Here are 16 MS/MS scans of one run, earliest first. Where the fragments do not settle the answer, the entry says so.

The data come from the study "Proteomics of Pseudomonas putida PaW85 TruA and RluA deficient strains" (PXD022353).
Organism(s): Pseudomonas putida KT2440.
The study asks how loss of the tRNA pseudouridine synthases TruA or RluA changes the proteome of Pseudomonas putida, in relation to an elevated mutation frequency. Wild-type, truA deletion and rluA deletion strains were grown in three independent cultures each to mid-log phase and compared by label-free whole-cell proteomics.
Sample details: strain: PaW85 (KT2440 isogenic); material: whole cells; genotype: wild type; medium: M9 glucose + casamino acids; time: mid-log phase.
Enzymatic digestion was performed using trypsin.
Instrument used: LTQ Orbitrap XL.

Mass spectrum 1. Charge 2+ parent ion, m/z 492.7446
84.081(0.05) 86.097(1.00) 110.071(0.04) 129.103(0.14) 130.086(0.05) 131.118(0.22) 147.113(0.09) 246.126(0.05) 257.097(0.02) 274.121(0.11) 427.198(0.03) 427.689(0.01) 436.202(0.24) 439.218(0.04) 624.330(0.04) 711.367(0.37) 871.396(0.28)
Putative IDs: {"IC[+57.0215]SGKYEK": 0.99}
Backbone bonds with an ion: 5 of 7
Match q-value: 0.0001
Source protein: Peptide chain release factor 3 (prfC, Q88PH8)
Marked peaks: [(86.097, "imm(L/I)"), (711.367, "y6+"), (871.396, "y7+"), (436.202, "y7++"), (129.103, "y1-H2O+"), (274.121, "b2+"), (147.113, "y1+"), (246.126, "a2+"), (84.081, "imm(K-NH3)"), (130.086, "y1-NH3+"), (439.218, "y3+"), (624.330, "y5+"), (427.198, "y7-H2O++"), (427.689, "y7-NH3++")]

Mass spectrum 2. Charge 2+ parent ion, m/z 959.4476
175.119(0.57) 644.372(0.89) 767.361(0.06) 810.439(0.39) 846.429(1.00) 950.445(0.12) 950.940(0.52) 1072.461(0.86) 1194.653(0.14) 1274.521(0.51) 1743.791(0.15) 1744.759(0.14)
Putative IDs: {"AANEQGRTEDSDNLLER": 0.60}
Marked peaks: [(846.429, "y7+"), (644.372, "y5+"), (1072.461, "b10+"), (175.119, "y1+"), (950.940, "precursor-NH3++"), (1274.521, "b12+"), (950.445, "precursor-H2O++")]

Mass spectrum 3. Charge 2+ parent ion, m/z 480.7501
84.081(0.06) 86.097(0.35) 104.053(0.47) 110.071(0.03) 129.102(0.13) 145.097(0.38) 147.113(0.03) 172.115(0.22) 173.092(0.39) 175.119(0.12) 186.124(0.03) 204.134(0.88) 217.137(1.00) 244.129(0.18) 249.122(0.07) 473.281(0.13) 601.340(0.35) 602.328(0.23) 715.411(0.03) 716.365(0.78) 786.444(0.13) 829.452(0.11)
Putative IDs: {"MNEIIQGR": 0.90, "MLDGLQQR": 0.05}
Another sequence also explains some of the peaks.
Backbone bonds with an ion: 4 of 7
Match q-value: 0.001
Source protein: site-specific DNA-methyltransferase (adenine-specific) (iIRM, A6H2J0)
Marked peaks, assuming the first: [(104.053, "imm(M)"), (86.097, "imm(L/I)"), (473.281, "y4+"), (175.119, "y1+"), (829.452, "y7+"), (715.411, "y6+")]

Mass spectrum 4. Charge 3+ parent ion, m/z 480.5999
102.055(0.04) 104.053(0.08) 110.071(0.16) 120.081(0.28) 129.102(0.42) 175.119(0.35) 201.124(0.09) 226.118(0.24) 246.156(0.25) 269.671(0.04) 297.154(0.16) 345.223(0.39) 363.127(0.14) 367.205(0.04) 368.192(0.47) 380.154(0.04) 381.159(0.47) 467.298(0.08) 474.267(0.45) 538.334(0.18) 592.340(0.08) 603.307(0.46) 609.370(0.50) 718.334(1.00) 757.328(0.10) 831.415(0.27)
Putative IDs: {"KLPQAAIDEEVAR": 0.99}
Backbone bonds with an ion: 9 of 12
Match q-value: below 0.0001
Source protein: Mannose/glucose ABC transporter-ATP binding subunit (gtsD, Q88P35)
Marked peaks: [(718.334, "y6+"), (609.370, "b6+"), (368.192, "PQAA internal"), (603.307, "y5+"), (474.267, "y4+"), (345.223, "y3+"), (175.119, "y1+"), (831.415, "y7+"), (246.156, "y2+"), (226.118, "PQ internal"), (538.334, "b5+"), (297.154, "PQA internal"), (467.298, "b4+"), (592.340, "b6-NH3+"), (269.671, "b5++"), (102.055, "imm(E)")]

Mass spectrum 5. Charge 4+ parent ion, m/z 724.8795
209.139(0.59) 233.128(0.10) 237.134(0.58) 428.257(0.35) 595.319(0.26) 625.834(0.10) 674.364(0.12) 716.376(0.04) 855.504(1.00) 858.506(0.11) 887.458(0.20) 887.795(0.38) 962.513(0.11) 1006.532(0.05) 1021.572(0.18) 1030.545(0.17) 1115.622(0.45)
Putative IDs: {"HVTGTVYQSPEKGPDGKPYPGVTLNVR": 0.60}
Marked peaks: [(855.504, "y8+"), (209.139, "a2+"), (237.134, "b2+"), (1115.622, "y10+"), (887.795, "y25+++ isotope"), (428.257, "y8++"), (595.319, "b6+"), (887.458, "y25+++"), (962.513, "y18++")]

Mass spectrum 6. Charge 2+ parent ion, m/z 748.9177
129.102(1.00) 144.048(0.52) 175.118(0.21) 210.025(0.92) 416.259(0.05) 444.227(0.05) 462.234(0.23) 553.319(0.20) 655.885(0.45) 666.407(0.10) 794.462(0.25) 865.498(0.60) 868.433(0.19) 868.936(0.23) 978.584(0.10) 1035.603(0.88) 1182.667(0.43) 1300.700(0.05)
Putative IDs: {"ADKFGLAQLHQLR": 0.99}
Backbone bonds with an ion: 10 of 12
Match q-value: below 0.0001
Source protein: Transcription-repair-coupling factor (mfd, Q88KZ1)
Marked peaks: [(1035.603, "y9+"), (865.498, "y7+"), (655.885, "y11++"), (1182.667, "y10+"), (794.462, "y6+"), (462.234, "b4+"), (175.118, "y1+"), (553.319, "y4+"), (666.407, "y5+"), (978.584, "y8+"), (416.259, "y3+"), (444.227, "b4-H2O+")]

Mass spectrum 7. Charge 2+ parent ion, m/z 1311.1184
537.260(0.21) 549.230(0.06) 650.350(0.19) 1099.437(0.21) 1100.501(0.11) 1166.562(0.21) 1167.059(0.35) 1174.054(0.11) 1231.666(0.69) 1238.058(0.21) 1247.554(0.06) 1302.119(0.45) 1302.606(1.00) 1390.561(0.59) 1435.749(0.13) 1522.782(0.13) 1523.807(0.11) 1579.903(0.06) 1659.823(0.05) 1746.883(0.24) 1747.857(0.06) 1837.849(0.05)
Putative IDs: {"SSDKMYYSHSGFPGGIKEINFEK": 0.90}
Backbone bonds with an ion: 10 of 22
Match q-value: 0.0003
Source protein: Large ribosomal subunit protein uL13 (rplM, Q88N97)
Marked peaks: [(1302.606, "precursor-NH3++"), (1231.666, "y11+"), (1390.561, "b12+"), (1302.119, "precursor-H2O++"), (1167.059, "y20++ isotope"), (1746.883, "y16+"), (1238.058, "b22++"), (537.260, "y4+"), (1099.437, "b9+"), (1166.562, "y20++"), (650.350, "y5+"), (1522.782, "y14+"), (1435.749, "y13+"), (549.230, "b5+"), (1659.823, "y15+")]

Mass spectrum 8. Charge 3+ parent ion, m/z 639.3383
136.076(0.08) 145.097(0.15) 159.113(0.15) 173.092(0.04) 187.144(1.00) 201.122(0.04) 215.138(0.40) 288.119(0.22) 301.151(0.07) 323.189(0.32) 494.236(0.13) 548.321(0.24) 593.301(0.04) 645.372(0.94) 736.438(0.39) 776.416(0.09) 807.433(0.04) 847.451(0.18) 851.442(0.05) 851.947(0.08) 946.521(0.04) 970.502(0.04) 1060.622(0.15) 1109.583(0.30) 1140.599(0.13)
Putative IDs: {"TLVEAGHVYVAMPPLYR": 0.90}
Backbone bonds with an ion: 7 of 16
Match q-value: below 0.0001
Source protein: DNA topoisomerase 4 subunit B (parE, Q88DB2)
Marked peaks: [(187.144, "a2+"), (645.372, "y5+"), (215.138, "b2+"), (323.189, "y5++"), (1109.583, "y9+"), (548.321, "y4+"), (847.451, "y7+"), (1140.599, "b11+"), (776.416, "y6+"), (136.076, "imm(Y)"), (851.947, "y15++ isotope"), (851.442, "y15++"), (946.521, "y8+"), (970.502, "b9+"), (807.433, "b8+")]

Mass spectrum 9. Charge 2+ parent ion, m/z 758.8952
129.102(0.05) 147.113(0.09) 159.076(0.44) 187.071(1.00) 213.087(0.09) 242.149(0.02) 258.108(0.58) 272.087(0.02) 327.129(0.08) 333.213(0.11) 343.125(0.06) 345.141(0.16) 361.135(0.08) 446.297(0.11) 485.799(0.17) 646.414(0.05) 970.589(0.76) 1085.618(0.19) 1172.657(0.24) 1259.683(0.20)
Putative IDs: {"DAASSDPLNTVLSVK": 0.99}
Backbone bonds with an ion: 9 of 14
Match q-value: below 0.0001
Source protein: Chaperone protein HscA homolog (hscA, Q88PK4)
Marked peaks: [(187.071, "b2+"), (970.589, "y9+"), (258.108, "b3+"), (159.076, "a2+"), (1172.657, "y11+"), (1259.683, "y12+"), (1085.618, "y10+"), (485.799, "y9++"), (345.141, "b4+"), (333.213, "y3+"), (446.297, "y4+"), (147.113, "y1+"), (213.087, "DP internal"), (361.135, "ASSD internal"), (327.129, "b4-H2O+"), (129.102, "y1-H2O+"), (646.414, "y6+")]

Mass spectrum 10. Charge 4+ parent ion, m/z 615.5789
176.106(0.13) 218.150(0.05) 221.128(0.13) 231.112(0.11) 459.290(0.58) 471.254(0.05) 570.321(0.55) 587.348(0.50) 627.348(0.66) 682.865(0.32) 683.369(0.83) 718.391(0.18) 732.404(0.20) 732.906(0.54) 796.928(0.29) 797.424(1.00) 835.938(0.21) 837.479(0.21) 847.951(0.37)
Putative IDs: {"KDNLVGPLIDKQSFDAMQGALAK": 0.90}
Backbone bonds with an ion: 9 of 22
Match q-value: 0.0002
Source protein: aldehyde dehydrogenase (NAD(+)) (amaB, Q88CC3)
Marked peaks: [(627.348, "b6+"), (459.290, "y5+"), (570.321, "b5+"), (587.348, "y6+"), (837.479, "b8+"), (835.938, "b15++"), (718.391, "y7+"), (471.254, "b4+"), (218.150, "y2+")]

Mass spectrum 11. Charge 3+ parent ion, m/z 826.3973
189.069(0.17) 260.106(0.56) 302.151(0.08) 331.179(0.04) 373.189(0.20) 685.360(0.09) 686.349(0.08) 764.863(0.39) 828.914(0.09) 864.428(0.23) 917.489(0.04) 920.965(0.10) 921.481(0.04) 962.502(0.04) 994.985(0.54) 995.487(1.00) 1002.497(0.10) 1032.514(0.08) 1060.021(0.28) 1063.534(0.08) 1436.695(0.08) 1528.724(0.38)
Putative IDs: {"MGAVDYIAKPFDHDEMLQAVAR": 0.90}
Backbone bonds with an ion: 10 of 21
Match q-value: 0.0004
Source protein: Alginate biosynthesis transcriptional regulatory protein AlgB (PP_4696, Q88DX2)
Marked peaks: [(260.106, "b3+"), (764.863, "y13++"), (1528.724, "y13+"), (1060.021, "y18++"), (864.428, "y15++"), (373.189, "MLQ internal"), (189.069, "b2+"), (1002.497, "y17++"), (920.965, "y16++"), (828.914, "y14++"), (1032.514, "y9+"), (917.489, "y8+")]

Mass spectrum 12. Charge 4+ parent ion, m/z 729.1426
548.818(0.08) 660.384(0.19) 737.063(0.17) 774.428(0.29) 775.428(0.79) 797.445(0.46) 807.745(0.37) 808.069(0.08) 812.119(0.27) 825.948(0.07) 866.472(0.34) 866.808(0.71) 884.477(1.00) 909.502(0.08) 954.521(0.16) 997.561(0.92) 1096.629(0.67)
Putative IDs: {"TSQYLLATQKETPADAVVISHQLMLR": 0.90}
Backbone bonds with an ion: 11 of 25
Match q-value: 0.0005
Source protein: Proline--tRNA ligase (proS, Q88NK2)
Marked peaks: [(884.477, "y7+"), (997.561, "y8+"), (775.428, "y14++"), (866.808, "y23+++ isotope"), (1096.629, "y9+"), (797.445, "y6+"), (866.472, "y23+++"), (774.428, "y21+++"), (812.119, "y22+++"), (660.384, "y5+"), (954.521, "y17++"), (548.818, "y9++"), (825.948, "y15++")]

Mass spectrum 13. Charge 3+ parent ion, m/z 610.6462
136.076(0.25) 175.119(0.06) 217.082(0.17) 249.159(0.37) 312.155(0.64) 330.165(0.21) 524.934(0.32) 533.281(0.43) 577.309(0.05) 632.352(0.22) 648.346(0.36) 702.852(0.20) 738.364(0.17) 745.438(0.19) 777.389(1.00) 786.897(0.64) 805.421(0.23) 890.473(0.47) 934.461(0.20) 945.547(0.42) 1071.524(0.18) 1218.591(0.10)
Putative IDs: {"SGIPASVFHEGMSILER": 0.99}
Backbone bonds with an ion: 8 of 16
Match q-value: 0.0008
Source protein: RNA polymerase-associated protein RapA (rapA, Q88NR0)
Marked peaks: [(786.897, "y14++"), (524.934, "y14+++"), (805.421, "y7+"), (702.852, "y12++"), (934.461, "y8+"), (1071.524, "y9+"), (738.364, "y13++"), (1218.591, "y10+"), (175.119, "y1+")]
Probable second peptide in the scan: YLSLLVPFNR, charge 2, m/z 611.35; its peaks: y4+ 533.281, y5+ 632.352, y6+ 745.438, y8+ 945.547

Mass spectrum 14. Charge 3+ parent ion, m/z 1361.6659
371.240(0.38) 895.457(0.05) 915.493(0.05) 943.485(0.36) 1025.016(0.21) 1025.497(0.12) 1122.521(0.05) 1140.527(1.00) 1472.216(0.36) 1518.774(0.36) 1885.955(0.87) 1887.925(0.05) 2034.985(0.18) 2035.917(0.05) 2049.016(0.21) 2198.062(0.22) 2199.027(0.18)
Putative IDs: {"ELRYEGQYTPPSEQGSLVYPGNVGVFNWGSVSVDPVR": 0.60}
Marked peaks: [(1140.527, "b9+"), (1885.955, "y18+"), (371.240, "y3+"), (1518.774, "y14+"), (943.485, "y18++"), (1472.216, "y28++"), (2198.062, "b19+"), (2049.016, "y19+"), (1025.016, "y19++"), (2034.985, "b18+"), (1122.521, "b9-H2O+"), (915.493, "y9+")]

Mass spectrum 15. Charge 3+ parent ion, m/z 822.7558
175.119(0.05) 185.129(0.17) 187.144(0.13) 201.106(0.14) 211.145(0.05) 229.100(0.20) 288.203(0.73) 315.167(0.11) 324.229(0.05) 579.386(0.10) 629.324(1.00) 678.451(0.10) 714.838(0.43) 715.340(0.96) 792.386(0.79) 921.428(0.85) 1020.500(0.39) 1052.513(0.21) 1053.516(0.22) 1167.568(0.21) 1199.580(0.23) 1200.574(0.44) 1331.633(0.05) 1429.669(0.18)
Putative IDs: {"ALAPLIVAGNSEYFVEYPEDIR": 0.90}
Backbone bonds with an ion: 10 of 21
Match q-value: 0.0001
Source protein: Adhesin (PP_0765, Q88PT3)
Marked peaks: [(629.324, "y5+"), (921.428, "y7+"), (792.386, "y6+"), (288.203, "y2+"), (1020.500, "y8+"), (1167.568, "y9+"), (185.129, "b2+"), (315.167, "y5++"), (678.451, "b7+"), (579.386, "b6+"), (324.229, "PLI internal"), (175.119, "y1+"), (211.145, "PL internal")]

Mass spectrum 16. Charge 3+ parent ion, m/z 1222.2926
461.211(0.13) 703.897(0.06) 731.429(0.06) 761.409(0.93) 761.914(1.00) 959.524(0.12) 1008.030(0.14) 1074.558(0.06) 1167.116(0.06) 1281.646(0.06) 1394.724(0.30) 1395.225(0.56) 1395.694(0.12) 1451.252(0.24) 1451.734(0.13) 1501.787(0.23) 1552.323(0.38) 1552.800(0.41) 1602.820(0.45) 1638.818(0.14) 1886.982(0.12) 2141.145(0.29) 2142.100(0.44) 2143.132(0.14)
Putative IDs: {"AGFNATTTLNLNDFGIKGPGATSQTLDLDISVEGVK": 0.90}
Backbone bonds with an ion: 10 of 35
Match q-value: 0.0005
Source protein: UPF0312 protein PP_4981 (PP_4981, Q88D47)
Marked peaks: [(1395.225, "y27++ isotope"), (1602.820, "y31++"), (1552.323, "y30++"), (1394.724, "y27++"), (1451.252, "y28++"), (1501.787, "y29++"), (1008.030, "y20++"), (461.211, "b5+"), (959.524, "y9+"), (1886.982, "y19+"), (731.429, "y7+"), (1074.558, "y10+")]